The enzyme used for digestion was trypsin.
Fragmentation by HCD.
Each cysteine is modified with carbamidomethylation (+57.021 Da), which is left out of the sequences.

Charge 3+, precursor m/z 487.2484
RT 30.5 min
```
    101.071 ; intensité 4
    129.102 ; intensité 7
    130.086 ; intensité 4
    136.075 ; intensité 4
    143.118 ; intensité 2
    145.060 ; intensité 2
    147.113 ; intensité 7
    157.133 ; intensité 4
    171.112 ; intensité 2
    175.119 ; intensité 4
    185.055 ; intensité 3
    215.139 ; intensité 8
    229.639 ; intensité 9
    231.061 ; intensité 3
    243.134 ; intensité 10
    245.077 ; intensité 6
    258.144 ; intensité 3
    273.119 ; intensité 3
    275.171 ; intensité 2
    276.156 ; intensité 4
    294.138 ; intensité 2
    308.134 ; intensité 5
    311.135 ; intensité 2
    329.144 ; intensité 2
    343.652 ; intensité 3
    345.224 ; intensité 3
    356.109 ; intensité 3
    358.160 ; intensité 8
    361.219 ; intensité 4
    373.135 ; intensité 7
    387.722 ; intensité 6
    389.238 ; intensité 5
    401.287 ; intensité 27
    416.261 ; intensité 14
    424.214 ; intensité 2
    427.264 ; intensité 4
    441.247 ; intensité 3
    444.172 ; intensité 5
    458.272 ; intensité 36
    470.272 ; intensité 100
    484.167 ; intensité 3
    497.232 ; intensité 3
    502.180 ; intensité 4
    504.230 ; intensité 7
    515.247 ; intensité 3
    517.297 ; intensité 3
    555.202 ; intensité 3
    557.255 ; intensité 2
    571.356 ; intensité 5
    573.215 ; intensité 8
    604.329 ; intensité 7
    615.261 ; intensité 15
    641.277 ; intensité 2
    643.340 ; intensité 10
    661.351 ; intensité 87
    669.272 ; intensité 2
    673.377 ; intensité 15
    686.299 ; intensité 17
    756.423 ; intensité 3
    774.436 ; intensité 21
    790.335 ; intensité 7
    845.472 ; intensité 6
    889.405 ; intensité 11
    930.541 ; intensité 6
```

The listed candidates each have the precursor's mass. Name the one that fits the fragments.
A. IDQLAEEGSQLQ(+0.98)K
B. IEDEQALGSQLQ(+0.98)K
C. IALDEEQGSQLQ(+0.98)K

B (IEDEQALGSQLQ(+0.98)K).

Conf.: very strong, 98%
Peak identities:
- imm(Q), 101.071
- y1-H2O, 129.102
- y1-NH3, 130.086
- y1, 147.113
- a2, 215.139
- b2, 243.134
- y2-H2O, 258.144
- int(GSQ), 273.119
- y2, 276.156
- int(EQA-H2O), 311.135
- int(EQA), 329.144
- b3, 358.160
- int(DEQ), 373.135
- y7(2+), 387.722
- y3, 389.238
- int(DEQA), 444.172
- int(EDEQ), 502.180
- y4, 517.297
- y5, 604.329
- b5, 615.261
- y6-H2O, 643.340
- y6, 661.351
- b6-NH3, 669.272
- b6, 686.299
- y7-H2O, 756.423
- y7, 774.436
- y8, 845.472